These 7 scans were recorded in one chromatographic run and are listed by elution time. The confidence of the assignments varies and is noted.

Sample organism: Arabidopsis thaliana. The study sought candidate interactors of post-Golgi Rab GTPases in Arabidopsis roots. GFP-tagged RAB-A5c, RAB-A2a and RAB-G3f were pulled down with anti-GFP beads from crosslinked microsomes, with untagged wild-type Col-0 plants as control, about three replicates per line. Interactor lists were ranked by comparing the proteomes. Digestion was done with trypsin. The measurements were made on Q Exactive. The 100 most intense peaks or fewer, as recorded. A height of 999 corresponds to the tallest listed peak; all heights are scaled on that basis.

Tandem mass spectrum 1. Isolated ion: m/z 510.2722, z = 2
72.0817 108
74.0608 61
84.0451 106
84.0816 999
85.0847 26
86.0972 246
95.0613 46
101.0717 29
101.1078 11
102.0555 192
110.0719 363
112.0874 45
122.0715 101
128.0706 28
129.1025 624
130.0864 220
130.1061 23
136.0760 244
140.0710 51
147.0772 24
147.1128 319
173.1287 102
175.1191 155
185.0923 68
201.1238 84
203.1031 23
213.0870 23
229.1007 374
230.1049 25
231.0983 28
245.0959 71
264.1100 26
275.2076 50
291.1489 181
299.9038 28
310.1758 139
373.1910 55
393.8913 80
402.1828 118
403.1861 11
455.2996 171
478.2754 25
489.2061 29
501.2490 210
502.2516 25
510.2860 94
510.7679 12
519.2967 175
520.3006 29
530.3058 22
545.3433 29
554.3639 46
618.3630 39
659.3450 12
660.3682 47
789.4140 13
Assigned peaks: -
Putative peptide: unidentified

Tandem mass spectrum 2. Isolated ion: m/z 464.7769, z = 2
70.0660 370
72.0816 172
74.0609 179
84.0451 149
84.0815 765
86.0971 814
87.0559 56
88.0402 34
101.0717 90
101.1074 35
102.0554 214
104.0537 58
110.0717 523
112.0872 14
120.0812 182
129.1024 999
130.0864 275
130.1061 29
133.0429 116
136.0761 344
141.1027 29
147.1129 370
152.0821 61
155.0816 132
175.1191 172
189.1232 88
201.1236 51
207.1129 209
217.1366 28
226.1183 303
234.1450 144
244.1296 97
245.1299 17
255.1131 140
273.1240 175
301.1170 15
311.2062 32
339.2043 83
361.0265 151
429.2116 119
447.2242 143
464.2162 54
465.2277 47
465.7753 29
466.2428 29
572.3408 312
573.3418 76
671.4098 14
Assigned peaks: -
Putative peptide: no peptide assigned

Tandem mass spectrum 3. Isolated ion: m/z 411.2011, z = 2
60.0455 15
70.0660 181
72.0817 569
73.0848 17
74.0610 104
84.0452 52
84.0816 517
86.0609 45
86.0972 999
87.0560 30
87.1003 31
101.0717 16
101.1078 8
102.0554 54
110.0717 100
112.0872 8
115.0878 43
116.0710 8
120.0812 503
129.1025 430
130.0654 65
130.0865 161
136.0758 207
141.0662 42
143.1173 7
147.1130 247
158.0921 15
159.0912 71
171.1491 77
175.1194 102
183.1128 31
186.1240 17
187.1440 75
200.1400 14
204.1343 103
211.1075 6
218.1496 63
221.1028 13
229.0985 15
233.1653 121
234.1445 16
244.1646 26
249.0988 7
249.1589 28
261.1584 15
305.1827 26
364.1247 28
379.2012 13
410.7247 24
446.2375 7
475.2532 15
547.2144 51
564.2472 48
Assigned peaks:
mz,ion
147.1130,y1 +K
204.1343,y2 +G
261.1584,y3 +G
129.1025,y1-H2O
130.0865,y1-NH3
186.1240,y2-H2O
229.0985,b4-NH3^2+
101.1078,a1
60.0455,imm(S)
74.0610,imm(T)
84.0452,imm(E-H2O)
84.0816,imm(K-NH3)
102.0554,imm(E)
Putative peptide: KETDSGGK (35%)

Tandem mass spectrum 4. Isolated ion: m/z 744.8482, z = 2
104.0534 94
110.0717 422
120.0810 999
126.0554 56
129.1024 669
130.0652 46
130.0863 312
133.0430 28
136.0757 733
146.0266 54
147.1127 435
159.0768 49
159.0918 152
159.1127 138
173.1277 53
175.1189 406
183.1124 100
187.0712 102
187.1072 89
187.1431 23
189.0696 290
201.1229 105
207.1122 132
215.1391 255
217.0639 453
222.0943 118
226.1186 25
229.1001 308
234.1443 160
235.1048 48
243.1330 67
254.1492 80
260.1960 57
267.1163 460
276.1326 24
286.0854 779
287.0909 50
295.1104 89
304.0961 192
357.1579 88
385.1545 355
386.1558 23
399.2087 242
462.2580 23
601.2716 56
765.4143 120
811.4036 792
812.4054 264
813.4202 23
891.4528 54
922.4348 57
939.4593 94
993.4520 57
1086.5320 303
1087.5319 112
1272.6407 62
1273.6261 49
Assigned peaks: -
Putative peptide: unidentified

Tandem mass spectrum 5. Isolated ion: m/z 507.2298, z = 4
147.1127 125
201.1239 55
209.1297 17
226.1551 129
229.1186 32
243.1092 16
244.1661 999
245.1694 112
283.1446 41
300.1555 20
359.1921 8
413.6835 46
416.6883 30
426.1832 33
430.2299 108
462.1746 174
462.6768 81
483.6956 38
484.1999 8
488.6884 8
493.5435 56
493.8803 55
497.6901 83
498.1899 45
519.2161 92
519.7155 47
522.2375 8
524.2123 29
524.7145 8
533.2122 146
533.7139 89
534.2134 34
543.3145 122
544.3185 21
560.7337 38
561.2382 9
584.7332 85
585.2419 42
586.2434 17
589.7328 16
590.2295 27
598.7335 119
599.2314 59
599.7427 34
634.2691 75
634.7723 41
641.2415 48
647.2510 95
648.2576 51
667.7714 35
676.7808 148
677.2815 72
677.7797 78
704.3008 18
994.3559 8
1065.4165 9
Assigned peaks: -
Putative peptide: unassigned

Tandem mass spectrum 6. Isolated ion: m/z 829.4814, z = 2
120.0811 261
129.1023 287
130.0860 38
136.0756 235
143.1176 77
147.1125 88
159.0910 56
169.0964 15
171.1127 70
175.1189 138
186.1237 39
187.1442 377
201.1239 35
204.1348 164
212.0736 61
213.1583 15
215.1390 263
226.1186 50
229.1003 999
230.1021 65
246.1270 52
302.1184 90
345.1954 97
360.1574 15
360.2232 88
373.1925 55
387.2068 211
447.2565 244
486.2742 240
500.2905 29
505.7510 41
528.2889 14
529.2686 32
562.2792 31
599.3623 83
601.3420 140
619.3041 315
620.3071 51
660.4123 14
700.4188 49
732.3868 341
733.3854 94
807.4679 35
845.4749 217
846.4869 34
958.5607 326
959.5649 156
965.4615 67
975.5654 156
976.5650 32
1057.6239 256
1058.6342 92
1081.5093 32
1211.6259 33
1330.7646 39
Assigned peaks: -
Putative peptide: no peptide assigned

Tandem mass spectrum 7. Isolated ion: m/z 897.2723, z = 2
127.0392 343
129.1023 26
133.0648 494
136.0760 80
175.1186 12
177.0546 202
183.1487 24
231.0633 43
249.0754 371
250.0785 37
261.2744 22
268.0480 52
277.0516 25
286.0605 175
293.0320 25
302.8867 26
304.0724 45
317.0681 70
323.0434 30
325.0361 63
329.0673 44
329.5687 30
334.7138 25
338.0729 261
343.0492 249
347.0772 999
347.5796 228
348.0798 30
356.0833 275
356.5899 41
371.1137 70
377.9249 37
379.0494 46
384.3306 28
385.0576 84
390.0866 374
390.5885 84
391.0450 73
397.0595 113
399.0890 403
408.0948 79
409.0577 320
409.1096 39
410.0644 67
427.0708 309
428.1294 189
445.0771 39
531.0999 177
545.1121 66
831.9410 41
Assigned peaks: -
Putative peptide: unknown